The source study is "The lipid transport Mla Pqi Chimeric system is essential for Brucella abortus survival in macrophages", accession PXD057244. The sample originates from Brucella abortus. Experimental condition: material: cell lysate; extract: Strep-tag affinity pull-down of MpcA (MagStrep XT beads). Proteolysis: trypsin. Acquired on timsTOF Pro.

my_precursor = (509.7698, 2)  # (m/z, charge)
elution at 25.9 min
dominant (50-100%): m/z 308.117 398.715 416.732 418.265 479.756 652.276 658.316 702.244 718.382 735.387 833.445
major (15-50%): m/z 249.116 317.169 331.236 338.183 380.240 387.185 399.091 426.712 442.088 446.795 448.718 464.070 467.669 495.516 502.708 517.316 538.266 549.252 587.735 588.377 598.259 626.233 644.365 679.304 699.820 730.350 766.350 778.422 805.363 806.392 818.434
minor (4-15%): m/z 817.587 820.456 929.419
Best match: WPSTESLAK (confidence 0.90)
Chemical formula: C46H71N11O15
Monoisotopic mass: 1017.5131 Da
Precursor mass error: +11.7 ppm
Matched intensity: 15%
Backbone bonds with an ion: 4 of 8
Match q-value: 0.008
Protein: Peptidase, S24 family (BruAb2_0440, Q578S0)
Residues: 50-58
Taxon: Brucella abortus
Measured neutral mass: 1017.525 Da
Order not fixed by the main ion series: S3-E5, L7-K9
Annotation: 331.236 -> y3; 418.265 -> y4; 735.387 -> y7; 416.732 -> y8++